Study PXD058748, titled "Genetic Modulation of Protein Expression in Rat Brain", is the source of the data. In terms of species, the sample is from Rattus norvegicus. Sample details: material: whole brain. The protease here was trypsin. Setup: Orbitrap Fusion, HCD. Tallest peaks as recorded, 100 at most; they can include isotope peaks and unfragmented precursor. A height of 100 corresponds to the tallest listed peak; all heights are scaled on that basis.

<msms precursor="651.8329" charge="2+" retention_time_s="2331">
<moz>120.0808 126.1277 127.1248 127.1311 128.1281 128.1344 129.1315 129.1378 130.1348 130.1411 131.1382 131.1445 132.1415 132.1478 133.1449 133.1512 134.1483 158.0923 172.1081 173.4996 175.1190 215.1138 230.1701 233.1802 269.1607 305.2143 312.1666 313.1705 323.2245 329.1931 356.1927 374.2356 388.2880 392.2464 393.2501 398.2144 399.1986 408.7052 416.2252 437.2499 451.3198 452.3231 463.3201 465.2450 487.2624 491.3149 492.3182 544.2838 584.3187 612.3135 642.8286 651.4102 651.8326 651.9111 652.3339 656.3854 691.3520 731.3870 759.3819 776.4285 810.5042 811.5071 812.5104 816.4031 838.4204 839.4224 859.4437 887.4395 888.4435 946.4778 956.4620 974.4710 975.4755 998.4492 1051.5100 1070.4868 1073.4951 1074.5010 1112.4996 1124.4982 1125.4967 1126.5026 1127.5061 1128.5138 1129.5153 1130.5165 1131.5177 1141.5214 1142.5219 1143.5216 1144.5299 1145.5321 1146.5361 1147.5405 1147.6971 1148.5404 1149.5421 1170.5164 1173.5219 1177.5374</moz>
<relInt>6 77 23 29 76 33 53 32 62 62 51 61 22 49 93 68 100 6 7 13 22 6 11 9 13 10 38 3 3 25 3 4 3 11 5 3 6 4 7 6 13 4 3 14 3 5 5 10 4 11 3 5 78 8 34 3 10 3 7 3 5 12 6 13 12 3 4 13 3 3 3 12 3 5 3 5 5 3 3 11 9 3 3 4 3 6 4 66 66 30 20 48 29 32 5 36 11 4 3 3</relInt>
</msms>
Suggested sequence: [TMTpro]-C[Carbamidomethyl]FFGASPGR (confidence 99%)
Modifications: a TMTpro tag on the N-terminus and carbamidomethylation on C1
Formula: C52[13C]7H88N14[15N]2O15S
Theoretical neutral mass: 1301.6511 Da
Share of listed intensity explained: 69%
Bonds covered: 7 of 8
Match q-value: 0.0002
Stretches of unproven order: P7-G8
Fragment ions: imm(F) (120.0808), tag reporter (126.1277), tag reporter (127.1248), tag reporter (127.1311), tag reporter (128.1281), tag reporter (128.1344), tag reporter (129.1315), tag reporter (129.1378), tag reporter (130.1348), tag reporter (130.1411), tag reporter (131.1382), tag reporter (131.1445), tag reporter (132.1415), tag reporter (132.1478), tag reporter (133.1449), tag reporter (133.1512), tag reporter (134.1483), y(1)-NH3 (158.0923), y(1) (175.1190), y(2)-NH3 (215.1138), tag ion (305.2143), y(3)-NH3 (312.1666), y(3)-NH3 isotope (313.1705), y(3) (329.1931), y(4)-H2O (398.2144), y(4)-NH3 (399.1986), y(4) (416.2252), a(1) (437.2499), b(1) (465.2450), y(5) (487.2624), y(6) (544.2838), a(2) (584.3187), b(2) (612.3135), p-H2O++ (642.8286), p++ (651.8326), p++ isotope (652.3339), y(7) (691.3520), a(3) (731.3870), b(3) (759.3819), b(4) (816.4031), y(8) (838.4204), y(8) isotope (839.4224), a(5) (859.4437), b(5) (887.4395), b(5) isotope (888.4435), a(6) (946.4778), b(6)-H2O (956.4620), b(6) (974.4710), b(6) isotope (975.4755)